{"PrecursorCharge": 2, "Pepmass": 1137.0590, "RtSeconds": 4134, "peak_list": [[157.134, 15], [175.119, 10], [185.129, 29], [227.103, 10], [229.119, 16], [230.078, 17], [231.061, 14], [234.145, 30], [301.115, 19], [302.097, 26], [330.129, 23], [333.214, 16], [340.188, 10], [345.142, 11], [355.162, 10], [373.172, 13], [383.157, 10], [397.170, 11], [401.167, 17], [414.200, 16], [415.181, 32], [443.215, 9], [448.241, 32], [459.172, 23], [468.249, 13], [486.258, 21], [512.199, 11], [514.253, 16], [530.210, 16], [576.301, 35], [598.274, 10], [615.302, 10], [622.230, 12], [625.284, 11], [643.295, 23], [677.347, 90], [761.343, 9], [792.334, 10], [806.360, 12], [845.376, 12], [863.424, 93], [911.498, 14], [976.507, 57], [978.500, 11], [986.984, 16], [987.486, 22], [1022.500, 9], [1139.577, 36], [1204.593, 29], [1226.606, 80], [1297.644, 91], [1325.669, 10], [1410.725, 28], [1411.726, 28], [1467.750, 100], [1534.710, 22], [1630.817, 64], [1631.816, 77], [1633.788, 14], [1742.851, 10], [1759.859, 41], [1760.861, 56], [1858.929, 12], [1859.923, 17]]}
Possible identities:
#1 LAN[Deamidated]DVEYGLASYLWTQDVSK, 0.95
Formula: C103H153N23O35 | Monoisotopic mass: 2272.0899 Da | Precursor mass error: +5.9 ppm | Share of listed intensity explained: 71% | Cleavages seen: 15 of 19 | Precursor neutral mass: 2272.103 Da
Peak labels:
157.134 → a2
185.129 → b2
229.119 → VE internal
231.061 → N[Deamidated]D internal
234.145 → y2
302.097 → AN[Deamidated]D internal
330.129 → N[Deamidated]DV internal
333.214 → y3
345.142 → TQD internal
397.170 → b4-18
401.167 → AN[Deamidated]DV internal
415.181 → b4
448.241 → y4
459.172 → N[Deamidated]DVE internal
486.258 → a5
514.253 → b5
576.301 → y5
615.302 → a6
625.284 → b6-18
643.295 → b6
677.347 → y6
806.360 → b7
845.376 → b8-18
863.424 → y7
976.507 → y8
987.486 → y17(2+)
1139.577 → y9
1226.606 → y10
1467.750 → y13
1630.817 → y14
1631.816 → y14 M+1
1759.859 → y15
1760.861 → y15 M+1
1858.929 → y16
1859.923 → y16 M+1

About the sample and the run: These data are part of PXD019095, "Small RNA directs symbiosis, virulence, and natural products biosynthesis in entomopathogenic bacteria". Organism of origin: Photorhabdus laumondii. The proteins had been digested by trypsin. Data acquired on Q Exactive.